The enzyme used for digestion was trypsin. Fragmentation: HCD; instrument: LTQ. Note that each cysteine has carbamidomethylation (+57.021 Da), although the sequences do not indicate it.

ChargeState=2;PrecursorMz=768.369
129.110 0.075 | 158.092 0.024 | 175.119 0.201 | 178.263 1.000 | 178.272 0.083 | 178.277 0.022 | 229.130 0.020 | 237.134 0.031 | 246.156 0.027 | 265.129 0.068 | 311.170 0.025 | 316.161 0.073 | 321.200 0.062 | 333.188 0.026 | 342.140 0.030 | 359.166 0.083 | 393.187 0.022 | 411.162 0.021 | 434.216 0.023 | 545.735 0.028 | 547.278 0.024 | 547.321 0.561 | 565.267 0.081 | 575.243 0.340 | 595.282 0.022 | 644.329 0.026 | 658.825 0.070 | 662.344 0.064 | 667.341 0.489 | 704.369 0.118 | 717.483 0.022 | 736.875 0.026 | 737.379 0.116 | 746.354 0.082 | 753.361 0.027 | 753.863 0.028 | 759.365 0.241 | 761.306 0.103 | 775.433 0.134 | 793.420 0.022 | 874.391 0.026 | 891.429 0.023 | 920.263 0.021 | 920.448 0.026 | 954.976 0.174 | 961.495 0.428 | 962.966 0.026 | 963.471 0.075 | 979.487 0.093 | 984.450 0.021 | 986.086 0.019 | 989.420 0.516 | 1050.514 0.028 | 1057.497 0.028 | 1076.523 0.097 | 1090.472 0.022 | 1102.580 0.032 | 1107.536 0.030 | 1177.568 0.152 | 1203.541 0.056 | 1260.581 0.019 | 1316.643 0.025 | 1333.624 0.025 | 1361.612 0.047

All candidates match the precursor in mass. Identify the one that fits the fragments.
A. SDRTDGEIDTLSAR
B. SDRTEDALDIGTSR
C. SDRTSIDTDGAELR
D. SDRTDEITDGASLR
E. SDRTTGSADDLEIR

Pick A, SDRTDGEIDTLSAR.

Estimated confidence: secure
Labelled peaks: {"y1": 175.119, "y2": 246.156, "y3": 333.188, "y5": 547.321, "y6": 662.344, "y7": 775.433, "y9": 961.495, "y10": 1076.523, "y11": 1177.568, "y12^2": 667.341, "b3": 359.166, "b5": 575.243, "b7": 761.306, "b8": 874.391, "b9": 989.420, "b10": 1090.472, "b10^2": 545.735, "b11": 1203.541, "b13": 1361.612, "y1-NH3": 158.092, "y2-NH3": 229.130, "y3-NH3": 316.161, "y6-H2O": 644.329, "y12-NH3": 1316.643, "y12-NH3^2": 658.825, "b3-NH3": 342.140, "a13": 1333.624, "p-H2O^2": 759.365}